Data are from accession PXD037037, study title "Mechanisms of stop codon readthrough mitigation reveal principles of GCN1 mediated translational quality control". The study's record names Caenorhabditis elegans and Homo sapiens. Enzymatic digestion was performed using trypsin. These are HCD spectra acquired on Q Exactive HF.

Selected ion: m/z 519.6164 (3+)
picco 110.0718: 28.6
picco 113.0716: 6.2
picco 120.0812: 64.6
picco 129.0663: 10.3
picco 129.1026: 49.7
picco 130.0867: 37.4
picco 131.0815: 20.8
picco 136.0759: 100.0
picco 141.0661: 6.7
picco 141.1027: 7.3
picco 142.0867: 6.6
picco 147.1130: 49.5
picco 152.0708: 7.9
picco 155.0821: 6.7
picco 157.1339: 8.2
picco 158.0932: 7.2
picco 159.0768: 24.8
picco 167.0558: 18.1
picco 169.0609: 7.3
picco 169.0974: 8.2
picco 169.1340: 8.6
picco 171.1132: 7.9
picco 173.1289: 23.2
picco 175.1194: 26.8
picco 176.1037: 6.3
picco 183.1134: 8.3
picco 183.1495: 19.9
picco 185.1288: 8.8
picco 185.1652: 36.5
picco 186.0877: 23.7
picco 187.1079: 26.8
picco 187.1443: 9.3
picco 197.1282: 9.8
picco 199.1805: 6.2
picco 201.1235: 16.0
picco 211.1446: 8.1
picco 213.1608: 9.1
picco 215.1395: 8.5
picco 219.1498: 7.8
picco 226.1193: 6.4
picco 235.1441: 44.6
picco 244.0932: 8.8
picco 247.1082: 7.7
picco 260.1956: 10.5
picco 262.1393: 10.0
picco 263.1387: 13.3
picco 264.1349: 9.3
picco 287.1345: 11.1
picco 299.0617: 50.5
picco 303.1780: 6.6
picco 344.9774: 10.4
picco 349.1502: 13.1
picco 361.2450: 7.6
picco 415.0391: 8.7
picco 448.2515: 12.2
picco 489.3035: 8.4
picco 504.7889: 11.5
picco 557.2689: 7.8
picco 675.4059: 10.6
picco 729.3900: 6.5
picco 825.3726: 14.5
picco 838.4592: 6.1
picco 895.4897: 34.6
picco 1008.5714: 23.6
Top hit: TGQYVLGYK(cm)QTLK [likely, 75%]
Observed mass: 1555.827 Da
Ions assigned:
y1-H2O	129.1026
y1-NH3	130.0867
a2	131.0815
immonium Y	136.0759
b2-H2O	141.0661
y1	147.1130
b2	159.0768
y2	260.1956
b3	287.1345
GQY internal	349.1502
y3	361.2450
y7++	448.2515
y4	489.3035
y8++	504.7889
y5	675.4059
y6	838.4592
y7	895.4897
y8	1008.5714